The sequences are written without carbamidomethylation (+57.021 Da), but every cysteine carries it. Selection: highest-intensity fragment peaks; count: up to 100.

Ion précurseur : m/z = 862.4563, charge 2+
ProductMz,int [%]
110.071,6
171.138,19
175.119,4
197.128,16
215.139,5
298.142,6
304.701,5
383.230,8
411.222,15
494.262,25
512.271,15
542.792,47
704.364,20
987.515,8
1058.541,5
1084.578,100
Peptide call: [Gln->pyro-Glu]-QSVLTQPPSVSGSLGQR
Probability correct: 0.90
Elemental formula: C73H122N22O26
Calculated monoisotopic mass: 1722.8901 Da
Matched intensity: 88%
Bond coverage: 7 of 16
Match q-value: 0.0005
Identified fragments: 175.119 = y1, 704.364 = y7, 987.515 = y10, 494.262 = y10^2, 1084.578 = y11, 542.792 = y11^2, 298.142 = b3, 411.222 = b4, 512.271 = b5, 383.230 = a4, 197.128 = internal LT-H2O, 215.139 = internal LT

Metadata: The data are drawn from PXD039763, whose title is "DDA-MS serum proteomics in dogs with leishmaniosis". Sample: Canis lupus familiaris. Cleaved with trypsin. The instrument was Q Exactive.